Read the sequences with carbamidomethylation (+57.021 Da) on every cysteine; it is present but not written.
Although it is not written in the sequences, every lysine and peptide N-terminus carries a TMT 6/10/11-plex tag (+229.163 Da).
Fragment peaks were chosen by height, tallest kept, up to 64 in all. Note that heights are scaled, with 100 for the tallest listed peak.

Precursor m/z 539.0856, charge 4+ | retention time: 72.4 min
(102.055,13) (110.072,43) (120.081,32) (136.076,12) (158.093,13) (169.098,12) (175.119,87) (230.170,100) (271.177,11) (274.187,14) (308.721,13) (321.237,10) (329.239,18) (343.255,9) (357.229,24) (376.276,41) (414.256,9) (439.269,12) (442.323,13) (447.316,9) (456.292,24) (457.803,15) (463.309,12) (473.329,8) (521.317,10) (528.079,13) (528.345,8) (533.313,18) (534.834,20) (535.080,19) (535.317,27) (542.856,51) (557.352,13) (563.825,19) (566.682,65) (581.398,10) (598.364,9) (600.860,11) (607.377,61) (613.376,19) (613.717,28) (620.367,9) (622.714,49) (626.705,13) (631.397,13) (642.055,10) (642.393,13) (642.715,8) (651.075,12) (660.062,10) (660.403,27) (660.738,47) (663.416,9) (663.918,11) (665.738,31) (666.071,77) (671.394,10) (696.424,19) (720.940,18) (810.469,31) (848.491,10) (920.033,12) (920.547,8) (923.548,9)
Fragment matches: y1-NH3 = 158.09 | internal PA = 169.10 | y1 = 175.12 | cleaved tag = 230.17 | y2-NH3 = 271.18 | b1 = 329.24 | b4^2 = 357.23 | y4-NH3 = 439.27 | b2 = 442.32 | y4 = 456.29 | y6^2 = 457.80 | p-NH3^4 = 534.83 | p-NH3^4 13C = 535.08 | b7^2 = 535.32 | y8^2 = 542.86 | b8^2 = 563.83 | b11^3 = 566.68 | b3-NH3 = 581.40 | y9^2 = 607.38 | b9^2 = 620.37 | b13^3 = 622.71 | b14^3 = 660.40 | b14^3 13C = 660.74 | y10^2 = 663.92 | b4-NH3 = 696.42 | y11^2 = 720.94 | b5-NH3 = 810.47 | b6-NH3 = 923.55
Shortlist:
* VLRDNIQ(+0.98)GITKPAIR 99%
PTMs: deamidation on Q7 | Monoisotopic mass: 2152.3098 Da | Mass error: +1.6 ppm | Share of listed intensity explained: 58% | Taxon: Mus musculus | Observed mass: 2152.313 Da | Order not shown by the fragments: R3-D4, T10-K11, P12-A13

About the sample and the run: Species: Mus musculus. Sample conditions: material: bone marrow myeloid progenitor cells (Lineage- Sca1- Kit+); genotypes mixed: control (Elp3 floxed) and Elp3-deficient (Elp3 floxed vav-iCre), 3 each. The proteins were cleaved with trypsin. Acquired on Q Exactive.